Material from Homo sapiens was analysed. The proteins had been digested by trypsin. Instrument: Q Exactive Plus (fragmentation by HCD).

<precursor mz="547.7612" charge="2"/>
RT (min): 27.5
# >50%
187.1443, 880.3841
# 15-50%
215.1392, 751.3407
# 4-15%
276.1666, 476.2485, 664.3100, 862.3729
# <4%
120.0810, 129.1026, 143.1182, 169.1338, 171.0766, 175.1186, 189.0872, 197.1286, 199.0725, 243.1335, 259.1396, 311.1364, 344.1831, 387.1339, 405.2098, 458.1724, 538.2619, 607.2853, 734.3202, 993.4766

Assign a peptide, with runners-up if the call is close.
1. TLESGMAETR (confident)

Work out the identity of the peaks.
175.1186 -> y1; 187.1443 -> a2; 197.1286 -> b2-18; 215.1392 -> b2; 243.1335 -> internal LE; 259.1396 -> y2-17; 276.1666 -> y2; 344.1831 -> b3; 405.2098 -> y3; 476.2485 -> y4; 607.2853 -> y5; 664.3100 -> y6; 734.3202 -> y7-17; 751.3407 -> y7; 862.3729 -> y8-18; 880.3841 -> y8; 993.4766 -> y9

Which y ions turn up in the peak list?
y1, y2, y3, y4, y5, y6, y7, y8 and y9.

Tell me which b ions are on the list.
b2 and b3.

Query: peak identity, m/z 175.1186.
Ion y1 is the peak at m/z 175.1186: the last residue (R), charge 1+.